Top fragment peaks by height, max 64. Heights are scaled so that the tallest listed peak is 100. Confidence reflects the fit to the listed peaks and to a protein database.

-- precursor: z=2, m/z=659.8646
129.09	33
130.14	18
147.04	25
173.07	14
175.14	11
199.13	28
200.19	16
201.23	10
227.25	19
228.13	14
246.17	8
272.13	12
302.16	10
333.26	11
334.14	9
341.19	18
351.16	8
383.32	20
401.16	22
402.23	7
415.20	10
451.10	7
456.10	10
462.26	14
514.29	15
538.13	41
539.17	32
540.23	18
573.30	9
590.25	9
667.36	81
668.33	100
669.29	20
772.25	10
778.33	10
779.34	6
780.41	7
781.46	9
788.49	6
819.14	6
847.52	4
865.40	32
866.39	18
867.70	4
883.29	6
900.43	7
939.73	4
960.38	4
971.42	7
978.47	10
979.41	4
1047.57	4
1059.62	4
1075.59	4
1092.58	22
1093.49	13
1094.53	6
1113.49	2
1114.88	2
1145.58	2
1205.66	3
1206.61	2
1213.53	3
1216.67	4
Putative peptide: LLNLSSTQESVK
Confidence in the match: confident
Could also be: n/a
Mods: none
Monoisotopic mass: 1317.7140 Da
Precursor mass error: +0.5 ppm
Share of listed intensity explained: 34%
Bond coverage: 10 of 11
Measured neutral mass: 1317.715 Da
Order not shown by the fragments: S6-T7
Marked peaks: 129.09 [y1-H2O+], 865.40 [y8+], 199.13 [a2+], 147.04 [y1+], 1092.58 [y10+], 227.25 [b2+], 866.39 [y8+ M+1], 341.19 [b3+], 462.26 [y4+], 1093.49 [y10+ M+1], 333.26 [y3+], 978.47 [y9+], 778.33 [y7+], 573.30 [y5-NH3+], 590.25 [y5+], 246.17 [y2+], 779.34 [y7+ M+1], 979.41 [y9+ M+1], 847.52 [y8-H2O+], 1075.59 [y10-NH3+], 1205.66 [y11+], 1206.61 [y11+ M+1]

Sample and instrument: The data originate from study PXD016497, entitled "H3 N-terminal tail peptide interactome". The material is from Xenopus laevis. The sample: material: egg extract; extract: biotinylated H3.3 N-terminal tail peptide pull-down, streptavidin beads. Protease for the digest: trypsin. Mass spectrometer Orbitrap Fusion, fragmentation HCD. Low-resolution MS/MS; allow 0.5 m/z on fragment masses.